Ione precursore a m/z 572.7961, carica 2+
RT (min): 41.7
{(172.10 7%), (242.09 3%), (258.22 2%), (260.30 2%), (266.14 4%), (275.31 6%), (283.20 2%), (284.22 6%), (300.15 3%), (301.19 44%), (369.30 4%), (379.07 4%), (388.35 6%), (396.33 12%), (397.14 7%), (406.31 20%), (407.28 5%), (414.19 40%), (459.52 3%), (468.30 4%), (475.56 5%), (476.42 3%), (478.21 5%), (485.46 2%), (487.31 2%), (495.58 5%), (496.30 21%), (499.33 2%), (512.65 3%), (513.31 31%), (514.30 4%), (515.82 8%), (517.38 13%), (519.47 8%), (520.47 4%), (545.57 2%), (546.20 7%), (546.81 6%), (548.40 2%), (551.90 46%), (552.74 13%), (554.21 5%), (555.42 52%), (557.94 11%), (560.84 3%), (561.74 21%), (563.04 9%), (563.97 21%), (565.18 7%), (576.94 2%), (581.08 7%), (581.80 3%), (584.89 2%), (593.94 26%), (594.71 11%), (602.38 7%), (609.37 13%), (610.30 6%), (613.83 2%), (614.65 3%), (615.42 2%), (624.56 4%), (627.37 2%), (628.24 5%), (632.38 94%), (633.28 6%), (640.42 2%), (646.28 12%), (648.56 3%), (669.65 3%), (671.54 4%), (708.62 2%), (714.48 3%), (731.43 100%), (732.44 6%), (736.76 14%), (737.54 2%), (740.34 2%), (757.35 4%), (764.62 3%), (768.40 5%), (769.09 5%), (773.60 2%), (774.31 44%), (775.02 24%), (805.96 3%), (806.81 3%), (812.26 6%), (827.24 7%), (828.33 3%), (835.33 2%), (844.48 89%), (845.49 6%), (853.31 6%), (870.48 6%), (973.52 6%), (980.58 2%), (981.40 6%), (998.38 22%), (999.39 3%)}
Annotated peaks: 172.10 [b2], 258.22 [y2-NH3], 275.31 [y2], 283.20 [b3-H2O], 284.22 [b3-NH3], 301.19 [b3], 388.35 [y3], 396.33 [b4-H2O], 414.19 [b4], 496.30 [b5-NH3], 499.33 [y4-H2O], 513.31 [b5], 514.30 [b5 isotope], 515.82 [y9^2], 517.38 [y4], 563.97 [precursor-H2O^2], 628.24 [b6], 632.38 [y5], 633.28 [y5 isotope], 731.43 [y6], 732.44 [y6 isotope], 740.34 [b7-NH3], 757.35 [b7], 844.48 [y7], 845.49 [y7 isotope], 870.48 [b8], 973.52 [y8], 980.58 [b9-H2O], 998.38 [b9], 999.39 [b9 isotope]
Leading candidate: NGELVDELQK (confidence 99%)
Calculated mass: 1143.5772 Da | Error: +0.4 ppm | Bonds covered: 9 of 9 | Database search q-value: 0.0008 | Order not shown by the fragments: none

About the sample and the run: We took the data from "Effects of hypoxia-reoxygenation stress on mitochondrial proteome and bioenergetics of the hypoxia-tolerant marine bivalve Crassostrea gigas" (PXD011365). The biological source of the sample is Magallana gigas. Conditions of this sample: material: gill mitochondria. Digestion: trypsin. MS2 fragmentation method: CID. MS2 resolution: low (0.5 m/z tolerance).